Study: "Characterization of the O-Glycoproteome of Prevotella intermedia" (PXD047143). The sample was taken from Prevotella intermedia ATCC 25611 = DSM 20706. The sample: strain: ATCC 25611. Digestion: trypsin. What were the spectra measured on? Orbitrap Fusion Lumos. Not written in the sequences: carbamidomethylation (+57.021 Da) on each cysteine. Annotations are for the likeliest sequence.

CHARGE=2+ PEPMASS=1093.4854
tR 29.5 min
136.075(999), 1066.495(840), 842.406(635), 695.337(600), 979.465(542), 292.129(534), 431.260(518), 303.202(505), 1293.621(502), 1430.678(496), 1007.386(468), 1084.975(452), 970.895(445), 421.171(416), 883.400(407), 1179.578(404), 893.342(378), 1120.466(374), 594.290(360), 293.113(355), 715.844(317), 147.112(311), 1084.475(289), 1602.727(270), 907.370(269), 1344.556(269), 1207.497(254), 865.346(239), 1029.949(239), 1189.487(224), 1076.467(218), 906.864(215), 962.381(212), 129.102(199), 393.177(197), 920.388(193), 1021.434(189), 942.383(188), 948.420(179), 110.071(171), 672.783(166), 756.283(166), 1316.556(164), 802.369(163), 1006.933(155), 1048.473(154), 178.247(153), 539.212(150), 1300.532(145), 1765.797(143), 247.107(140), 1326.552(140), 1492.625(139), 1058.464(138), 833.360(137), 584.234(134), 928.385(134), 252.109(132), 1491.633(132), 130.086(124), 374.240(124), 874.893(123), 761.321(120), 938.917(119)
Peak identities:
* 147.112 = y1 +K
* 303.202 = y3 +GV
* 374.240 = y4 +A
* 431.260 = y5 +G
* 594.290 = y6 +M[+31.9898]
* 695.337 = y7 +T
* 842.406 = y8 +F
* 979.465 = y9 +H
* 1066.495 = y10 +S
* 1179.578 = y11 +L
* 1293.621 = y12 +N
* 1430.678 = y13 +H
* 715.844 = y13²⁺
* 1602.727 = y15 +GD
* 1765.797 = y16 +Y
* 883.400 = y16²⁺
* 292.129 = b3 +AGY
* 421.171 = b4 +E
* 584.234 = b5 +Y
* 756.283 = b7 +GD
* 893.342 = b8 +H
* 1007.386 = b9 +N
* 1120.466 = b10 +L
* 1207.497 = b11 +S
* 1344.556 = b12 +H
* 672.783 = b12²⁺
* 1491.633 = b13 +F
* 906.864 = b16²⁺ +TM[+31.9898]G
* 942.383 = b17²⁺ +A
* 970.895 = b18²⁺ +G
* 129.102 = y1-H2O
* 130.086 = y1-NH3
* 874.893 = y16-NH3²⁺
* 938.917 = y17-H2O²⁺
* 1189.487 = b11-H2O
* 1326.552 = b12-H2O
* 962.381 = b18-NH3²⁺
* 393.177 = a4
* 865.346 = a8
* 1316.556 = a12
* 1084.475 = precursor-H2O²⁺
* 1084.975 = precursor-NH3²⁺
* 252.109 = int(HN)
* 293.113 = int(YE)
* 110.071 = imm(H)
* 136.075 = imm(Y)
* 907.370 = b16²⁺ iso1
* 1492.625 = b13 iso1
Match: AGYEYGDHNLSHFTM[+31.9898]GAGVK (confidence 90%)
PTMs: dioxidation on M15 | Molecular formula: C95H136N26O32S | Monoisotopic mass: 2184.9535 Da | Backbone bonds with an ion: 16 of 19 | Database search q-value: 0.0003 | Stretches of unproven order: A1-Y3, G6-D7